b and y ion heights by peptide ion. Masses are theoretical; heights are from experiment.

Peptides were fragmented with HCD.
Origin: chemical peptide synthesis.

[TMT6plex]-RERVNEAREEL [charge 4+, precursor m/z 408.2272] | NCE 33
132.102 100 y1
193.639 23 b1++
224.477 26 b3+++
295.514 26 b5+++
338.528 38 b6+++
362.207 46 b7+++
385.745 28 b4++
414.241 38 b8+++
457.255 23 b9+++
500.269 62 b10+++
542.807 41 b7++
546.288 38 y4
558.294 21 y9++
617.325 69 y5
860.411 18 y7

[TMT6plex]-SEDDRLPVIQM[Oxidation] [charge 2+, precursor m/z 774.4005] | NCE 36
166.053 6 y1
294.112 9 y2
317.202 12 b1
407.196 4 y3
416.704 40 b5++
446.245 18 b2
473.246 12 b6++
521.772 17 b7++
561.272 100 b3
571.306 57 b8++
627.848 65 b9++
676.299 62 b4
691.878 65 b10++
832.400 16 b5
945.484 10 b6
987.529 13 y8
1141.605 20 b8
1254.689 30 b9

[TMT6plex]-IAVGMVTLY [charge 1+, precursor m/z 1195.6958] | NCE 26
343.254 17 b1
414.291 22 b2
513.360 45 b3
570.381 19 b4
701.422 54 b5
782.412 2 y7
800.490 100 b6
853.449 4 y8
901.538 76 b7
1014.622 84 b8

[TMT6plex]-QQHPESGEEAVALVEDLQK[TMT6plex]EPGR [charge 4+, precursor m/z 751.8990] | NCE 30
175.119 2 y1
312.177 17 b3++
329.193 17 y3
358.229 5 b1
360.703 3 b4++
425.224 39 b5++
458.236 3 y4
468.740 18 b6++
486.287 16 b2
497.251 7 b7++
528.822 24 y7++
561.773 30 b8++
586.335 8 y8++
623.346 100 b3
626.294 37 b9++
650.857 11 y9++
661.812 61 b10++
690.374 3 y17+++
700.391 26 y10++
711.347 27 b11++
719.385 4 y18+++
720.399 10 b4
746.865 26 b12++
756.933 25 y11++
792.451 65 y12++
794.750 68 y20+++
803.407 8 b13++
841.986 33 y13++
877.504 38 y14++
942.025 26 y15++
974.976 5 b16++
1006.547 12 y16++
1035.057 19 y17++
1056.636 3 y7
1078.573 58 y18++
1143.095 11 y19++
1191.621 17 y20++
1300.706 4 y9

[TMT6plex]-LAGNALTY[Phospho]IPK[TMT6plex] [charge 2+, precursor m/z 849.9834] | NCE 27
343.254 25 b1
376.276 7 y1
414.291 21 b2
471.313 9 b3
473.328 100 y2
585.356 12 b4
586.413 9 y3
656.393 20 b5
769.477 21 b6
829.442 8 y4
870.525 9 b7
930.490 14 y5
1043.574 11 y6
1113.554 7 b8
1114.611 7 y7
1226.638 27 b9
1228.654 3 y8
1285.675 7 y9
1356.713 7 y10

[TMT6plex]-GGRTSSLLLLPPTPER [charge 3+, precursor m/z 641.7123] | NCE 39
175.119 33 y1
250.661 4 b3++
287.192 4 b1
300.161 9 y5++
344.701 2 b5++
348.687 47 y6++
388.217 10 b6++
401.214 12 y3
444.759 21 b7++
500.314 1 b3
501.301 81 b8++
502.262 4 y4
557.843 100 b9++
599.315 38 y5
614.385 55 b10++
662.911 4 b11++
696.367 97 y6
761.961 2 b13++
775.426 1 b6
809.452 13 y7
875.009 2 b15++
888.510 5 b7
922.536 8 y8
1001.594 10 b8
1035.620 2 y9
1114.678 11 b9
1227.762 7 b10

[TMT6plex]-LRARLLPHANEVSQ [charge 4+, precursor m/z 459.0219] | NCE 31
147.076 17 y1
234.108 14 y2
396.263 10 b8+++
419.942 9 b9+++
457.956 36 b10+++
476.835 2 b6++
500.970 100 b11+++
533.993 16 b12+++
563.004 9 b13+++
593.890 8 b8++
629.409 5 b9++
686.430 5 b10++
750.952 15 b11++
800.486 1 b12++

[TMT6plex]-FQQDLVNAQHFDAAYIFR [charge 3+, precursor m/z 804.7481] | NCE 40
175.119 27 y1
322.187 8 y2
377.239 18 b1
435.271 3 y3
505.297 22 b2
570.285 3 y9++
598.335 4 y4
633.356 10 b3
669.372 5 y5
740.409 37 y6
748.383 100 b4
836.918 2 b12++
855.436 19 y7
861.467 38 b5
872.436 2 b13++
960.535 15 b6
1002.504 25 y8
1074.578 11 b7
1139.563 12 y9
1145.615 6 b8
1273.674 3 b9
1338.659 2 y11

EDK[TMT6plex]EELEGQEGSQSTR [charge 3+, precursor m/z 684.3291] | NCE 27
175.119 7 y1
245.077 3 b2
276.167 8 y2
301.671 2 b3++
363.199 18 y3
366.192 8 b4++
382.680 2 y7++
430.714 23 b5++
446.710 4 y8++
475.220 5 y9++
487.256 27 b6++
491.257 11 y4
539.742 6 y10++
551.777 29 b7++
578.289 17 y5
580.288 8 b8++
596.284 7 y11++
602.335 15 b3
635.311 96 y6
644.317 20 b9++
708.838 17 b10++
731.377 24 b4
737.349 3 b11++
764.353 77 y7
860.420 39 b5
888.410 2 b14++
892.412 23 y8
903.955 4 y14++
949.433 100 y9
973.504 28 b6
1078.476 49 y10
1102.547 24 b7
1159.568 10 b8
1191.560 14 y11
1320.603 2 y12

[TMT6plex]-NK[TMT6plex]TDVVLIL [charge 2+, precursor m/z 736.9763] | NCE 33
245.186 4 y2
459.276 32 b4++
508.811 22 b5++
558.345 68 b6++
614.887 100 b7++
671.434 28 y6
917.546 1 b4
1016.614 1 b5
1115.682 2 b6
1228.767 2 b7